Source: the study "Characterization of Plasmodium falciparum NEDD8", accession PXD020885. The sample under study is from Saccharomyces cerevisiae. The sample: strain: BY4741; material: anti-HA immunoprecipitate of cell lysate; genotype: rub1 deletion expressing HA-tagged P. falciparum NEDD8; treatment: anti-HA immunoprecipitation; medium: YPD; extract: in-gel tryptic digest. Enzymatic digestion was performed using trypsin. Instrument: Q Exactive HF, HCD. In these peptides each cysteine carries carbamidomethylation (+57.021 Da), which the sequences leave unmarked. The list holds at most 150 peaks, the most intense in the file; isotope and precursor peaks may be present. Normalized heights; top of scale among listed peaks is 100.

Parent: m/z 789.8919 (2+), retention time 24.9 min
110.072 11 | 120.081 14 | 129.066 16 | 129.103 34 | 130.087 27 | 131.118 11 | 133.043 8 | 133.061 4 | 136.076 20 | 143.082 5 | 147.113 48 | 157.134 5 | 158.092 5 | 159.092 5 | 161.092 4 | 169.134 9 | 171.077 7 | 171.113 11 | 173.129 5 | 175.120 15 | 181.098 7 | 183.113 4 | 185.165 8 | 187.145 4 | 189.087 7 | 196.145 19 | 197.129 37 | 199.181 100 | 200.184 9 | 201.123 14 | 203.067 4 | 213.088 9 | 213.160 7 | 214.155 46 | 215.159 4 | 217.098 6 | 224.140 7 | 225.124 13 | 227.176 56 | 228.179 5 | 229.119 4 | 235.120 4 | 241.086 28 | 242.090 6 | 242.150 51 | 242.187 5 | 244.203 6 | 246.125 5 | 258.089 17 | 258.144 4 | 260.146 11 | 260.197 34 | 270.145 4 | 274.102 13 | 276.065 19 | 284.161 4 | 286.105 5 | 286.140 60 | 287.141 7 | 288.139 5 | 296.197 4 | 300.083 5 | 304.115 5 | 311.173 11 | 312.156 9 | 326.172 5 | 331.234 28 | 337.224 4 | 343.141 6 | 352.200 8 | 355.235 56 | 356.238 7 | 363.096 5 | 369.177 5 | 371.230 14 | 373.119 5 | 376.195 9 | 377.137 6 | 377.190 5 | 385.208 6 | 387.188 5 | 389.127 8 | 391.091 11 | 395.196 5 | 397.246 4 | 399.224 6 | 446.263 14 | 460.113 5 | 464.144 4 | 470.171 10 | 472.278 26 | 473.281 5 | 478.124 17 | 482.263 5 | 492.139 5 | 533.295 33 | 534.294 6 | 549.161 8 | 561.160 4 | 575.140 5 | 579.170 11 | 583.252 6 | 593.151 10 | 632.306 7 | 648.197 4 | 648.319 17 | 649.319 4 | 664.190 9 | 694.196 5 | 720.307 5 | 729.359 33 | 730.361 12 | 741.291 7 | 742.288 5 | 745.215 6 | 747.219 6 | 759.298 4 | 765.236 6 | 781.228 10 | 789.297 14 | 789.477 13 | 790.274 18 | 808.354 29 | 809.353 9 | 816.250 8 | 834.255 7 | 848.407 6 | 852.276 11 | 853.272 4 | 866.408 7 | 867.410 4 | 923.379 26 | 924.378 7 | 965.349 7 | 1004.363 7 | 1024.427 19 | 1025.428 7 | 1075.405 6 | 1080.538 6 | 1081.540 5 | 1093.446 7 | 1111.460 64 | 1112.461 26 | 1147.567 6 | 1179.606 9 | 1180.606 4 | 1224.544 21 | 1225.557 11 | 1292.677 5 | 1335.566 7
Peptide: LLQISTDCDSDALK
Confidence: very strong, 99%
PTMs: only the fixed ones | Molecular formula: C65H111N17O26S | Mass error: +5.4 ppm | Share of listed intensity explained: 43% | Bond coverage: 12 of 13 | Taxon: Saccharomyces cerevisiae | Precursor neutral mass: 1577.769 Da
Marked peaks: y1 (147.113) | y2 (260.197) | y3 (331.234) | y4 (446.263) | y5 (533.295) | y6 (648.319) | y7 (808.354) | y8 (923.379) | y9 (1024.427) | y10 (1111.460) | y11 (1224.544) | b2 (227.176) | b3 (355.235) | y1-H2O (129.103) | y1-NH3 (130.087) | y2-H2O (242.187) | y10-H2O (1093.446) | y12-NH3 (1335.566) | b3-H2O (337.224) | a2 (199.181) | internal SDA (274.102) | internal STD-H2O (286.105) | internal STD (304.115) | internal CDS (363.096) | internal SDAL (387.188) | internal DCD (391.091) | internal STDC (464.144) | internal DCDS (478.124) | internal TDCD (492.139) | imm(C(cam)) (133.043) | a2+i (200.184) | b2+i (228.179) | b3+i (356.238) | y5+i (534.294) | y6+i (649.319) | y7+i (809.353) | y8+i (924.378) | y9+i (1025.428) | y10+i (1112.461) | y11+i (1225.557)